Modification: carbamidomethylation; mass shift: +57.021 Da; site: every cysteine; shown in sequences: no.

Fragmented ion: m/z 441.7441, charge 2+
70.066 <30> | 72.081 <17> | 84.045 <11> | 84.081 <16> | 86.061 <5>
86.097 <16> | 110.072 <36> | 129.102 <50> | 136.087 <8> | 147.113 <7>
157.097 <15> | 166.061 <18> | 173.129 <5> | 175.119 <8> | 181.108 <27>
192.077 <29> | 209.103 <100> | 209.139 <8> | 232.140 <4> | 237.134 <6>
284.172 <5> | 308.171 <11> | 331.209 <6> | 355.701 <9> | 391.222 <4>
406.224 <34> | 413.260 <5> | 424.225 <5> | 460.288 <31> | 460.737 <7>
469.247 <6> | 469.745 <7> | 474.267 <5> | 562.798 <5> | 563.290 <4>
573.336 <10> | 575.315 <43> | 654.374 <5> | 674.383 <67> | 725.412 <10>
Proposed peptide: AHVDALRT, almost certain
Molecular formula: C37H63N13O12 | Calculated mass: 881.4719 Da | Matched intensity: 57% | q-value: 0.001 | From protein: Apolipoprotein A-I (APOA1, P02647) | Protein positions: 178-185 | Organism: Homo sapiens | Observed mass: 881.474 Da
Identified fragments:
70.066 <30> "?" | 72.081 <17> "imm. V" | 84.045 <11> "?" | 84.081 <16> "?" | 86.061 <5> "?"
86.097 <16> "imm. L/I" | 110.072 <36> "imm. H" | 129.102 <50> "?" | 136.087 <8> "?" | 147.113 <7> "?"
157.097 <15> "?" | 166.061 <18> "?" | 173.129 <5> "?" | 175.119 <8> "?" | 181.108 <27> "a2"
192.077 <29> "?" | 209.103 <100> "b2" | 209.139 <8> "int(HV-CO)" | 232.140 <4> "?" | 237.134 <6> "int(HV)"
284.172 <5> "?" | 308.171 <11> "b3" | 331.209 <6> "?" | 355.701 <9> "?" | 391.222 <4> "?"
406.224 <34> "y7^2" | 413.260 <5> "?" | 424.225 <5> "?" | 460.288 <31> "y4" | 460.737 <7> "?"
469.247 <6> "?" | 469.745 <7> "?" | 474.267 <5> "?" | 562.798 <5> "?" | 563.290 <4> "?"
573.336 <10> "?" | 575.315 <43> "y5" | 654.374 <5> "?" | 674.383 <67> "y6" | 725.412 <10> "?"

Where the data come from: Species sampled: Homo sapiens. Recorded for this sample: material: healthy skin; clinical group: healthy volunteer. Digested with trypsin. Spectra were recorded on Q Exactive using HCD fragmentation.